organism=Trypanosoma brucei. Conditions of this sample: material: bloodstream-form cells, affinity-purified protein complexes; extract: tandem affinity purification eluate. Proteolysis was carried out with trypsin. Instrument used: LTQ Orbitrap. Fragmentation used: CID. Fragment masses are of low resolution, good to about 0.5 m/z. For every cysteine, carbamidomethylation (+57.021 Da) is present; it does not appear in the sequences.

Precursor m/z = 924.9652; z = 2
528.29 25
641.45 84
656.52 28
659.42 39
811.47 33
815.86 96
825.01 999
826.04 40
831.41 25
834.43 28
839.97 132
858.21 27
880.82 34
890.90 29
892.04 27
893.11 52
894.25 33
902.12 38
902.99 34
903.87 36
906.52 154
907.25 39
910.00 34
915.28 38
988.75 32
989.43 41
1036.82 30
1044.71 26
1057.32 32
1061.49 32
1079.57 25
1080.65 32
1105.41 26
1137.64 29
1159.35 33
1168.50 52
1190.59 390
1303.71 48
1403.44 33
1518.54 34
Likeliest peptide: SIPTM[Oxidation]IPCYNPIDIAK, probability 90%
Modifications: oxidation on M5 | Calculated monoisotopic mass: 1847.9161 Da | Mass error: -0.2 ppm | Explained intensity: 60% | Backbone bonds with an ion: 6 of 15 | Protein: Glycerol-3-phosphate dehydrogenase (Tb11.02.5280, Q384S7) | Location: 154-169 | Species: Trypanosoma brucei | Neutral mass: 1847.916 Da
Explained peaks:
m/z 825.01: y14++
m/z 1190.59: y10+
m/z 815.86: y14-H2O++
m/z 641.45: b6-H2O+
m/z 1303.71: y11+
m/z 659.42: b6+
m/z 1518.54: b13+
m/z 1061.49: b9-H2O+
m/z 656.52: y6+
m/z 528.29: b5-H2O+
m/z 1079.57: b9+